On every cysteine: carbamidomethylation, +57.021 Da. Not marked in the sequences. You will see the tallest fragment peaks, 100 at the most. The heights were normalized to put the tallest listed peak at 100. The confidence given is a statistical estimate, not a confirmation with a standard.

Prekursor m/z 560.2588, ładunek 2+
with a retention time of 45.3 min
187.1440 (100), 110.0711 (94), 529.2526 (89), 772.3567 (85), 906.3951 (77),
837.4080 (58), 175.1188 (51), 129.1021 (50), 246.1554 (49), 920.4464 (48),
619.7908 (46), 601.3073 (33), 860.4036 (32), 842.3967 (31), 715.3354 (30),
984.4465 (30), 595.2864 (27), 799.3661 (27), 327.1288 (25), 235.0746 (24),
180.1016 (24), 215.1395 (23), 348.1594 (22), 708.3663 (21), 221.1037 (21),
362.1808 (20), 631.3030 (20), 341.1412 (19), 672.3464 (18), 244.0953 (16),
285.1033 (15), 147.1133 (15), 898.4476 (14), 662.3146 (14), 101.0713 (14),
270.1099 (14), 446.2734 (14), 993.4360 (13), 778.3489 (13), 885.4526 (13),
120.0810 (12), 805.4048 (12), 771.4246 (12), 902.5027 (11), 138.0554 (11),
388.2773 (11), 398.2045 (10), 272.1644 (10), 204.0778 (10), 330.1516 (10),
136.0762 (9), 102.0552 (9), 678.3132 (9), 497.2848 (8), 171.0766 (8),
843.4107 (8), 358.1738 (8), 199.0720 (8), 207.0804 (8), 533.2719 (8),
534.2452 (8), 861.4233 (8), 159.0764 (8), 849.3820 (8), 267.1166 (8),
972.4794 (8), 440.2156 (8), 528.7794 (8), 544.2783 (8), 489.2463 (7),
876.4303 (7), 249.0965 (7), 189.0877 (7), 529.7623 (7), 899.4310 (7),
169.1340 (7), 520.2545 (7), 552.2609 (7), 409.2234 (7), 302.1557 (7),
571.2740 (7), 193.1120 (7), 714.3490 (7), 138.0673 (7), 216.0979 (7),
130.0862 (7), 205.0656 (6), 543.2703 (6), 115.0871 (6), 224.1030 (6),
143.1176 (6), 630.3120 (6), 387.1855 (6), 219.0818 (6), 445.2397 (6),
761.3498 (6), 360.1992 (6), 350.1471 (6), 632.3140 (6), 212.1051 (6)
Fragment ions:
- 175.1188: y1
- 360.1992: y3
- 489.2463: y4
- 715.3354: y6
- 358.1738: y6(2+)
- 772.3567: y7
- 885.4526: y8
- 972.4794: y9
- 235.0746: b2
- 348.1594: b3
- 171.0766: b2-CH4SO
- 330.1516: b3-H2O
- 207.0804: a2
- 102.0552: Imm-E
Top hit: M[Oxidation]SIGPEEANR (high, 99%)
Mods: oxidation on M1; Elemental formula: C44H74N14O18S; Mass error: +0.4 ppm; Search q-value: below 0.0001; Order not fixed by the main ion series: P5-E6, A8-N9
Probably co-isolated: HM[Oxidation]EIGESFR [z=2] - b2 285.1033, y5 595.2864, y6 708.3663, y7 837.4080, y8 984.4465

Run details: Cleavage enzyme: trypsin. The spectra come from Orbitrap Exploris 480, and fragmentation was by HCD.